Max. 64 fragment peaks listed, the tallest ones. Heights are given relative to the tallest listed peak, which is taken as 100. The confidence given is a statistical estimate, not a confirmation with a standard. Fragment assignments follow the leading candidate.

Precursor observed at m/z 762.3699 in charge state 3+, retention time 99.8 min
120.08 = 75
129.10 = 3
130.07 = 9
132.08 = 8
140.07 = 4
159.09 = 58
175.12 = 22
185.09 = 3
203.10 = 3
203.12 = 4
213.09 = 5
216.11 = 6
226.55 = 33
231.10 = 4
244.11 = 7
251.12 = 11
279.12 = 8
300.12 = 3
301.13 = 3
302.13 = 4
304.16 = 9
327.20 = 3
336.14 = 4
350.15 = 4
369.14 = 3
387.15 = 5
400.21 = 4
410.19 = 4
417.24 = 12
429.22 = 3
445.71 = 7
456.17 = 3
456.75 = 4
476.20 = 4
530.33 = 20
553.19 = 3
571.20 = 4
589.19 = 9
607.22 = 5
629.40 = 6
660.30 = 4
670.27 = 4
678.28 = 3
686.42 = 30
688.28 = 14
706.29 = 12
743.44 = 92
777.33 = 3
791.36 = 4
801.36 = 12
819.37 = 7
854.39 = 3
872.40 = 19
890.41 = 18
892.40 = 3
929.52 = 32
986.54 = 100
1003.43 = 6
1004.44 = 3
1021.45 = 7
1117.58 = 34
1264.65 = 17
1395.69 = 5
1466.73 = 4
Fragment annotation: immonium F 120.08, immonium W 159.09, y_1 175.12, a_2 203.10, b_2-H2O 213.09, internal GW-CO 216.11, b_2 231.10, internal GW 244.11, internal MF-CO 251.12, internal MF 279.12, b_3-H2O 300.12, internal GWG 301.13, internal SDV 302.13, y_2 304.16, internal GGVL 327.20, internal FMG 336.14, internal AMF 350.15, b_4-H2O 387.15, y_3 417.24, y_8-NH3++ 456.75, y_4 530.33, b_6 607.22, y_5 629.40, y_6 686.42, b_7-H2O 688.28, b_7 706.29, y_7 743.44, b_8-H2O 801.36, b_8 819.37, b_9-H2O 872.40, b_9 890.41, y_8 929.52, y_9 986.54, b_10 1021.45, y_10 1117.58, y_11 1264.65, y_12 1395.69, y_13 1466.73
Potential peptides:
  ETSSSDVIAMFMGWGGVLIER (very strong, 99%)
Modifications: none
Molecular formula: C100H157N25O32S2
Bonds covered: 16 of 20
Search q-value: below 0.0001
Taxon: Fervidobacterium pennivorans
Residues whose order the peaks leave open: E1-T2, S3-D6

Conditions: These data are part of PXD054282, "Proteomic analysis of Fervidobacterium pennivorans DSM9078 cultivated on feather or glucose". The material is from Fervidobacterium pennivorans DSM 9078. Sample details: strain: DSM 9078; genome: CP003260. Peptides were generated by digestion with trypsin. Tandem mass spectra were obtained on Orbitrap Exploris 480.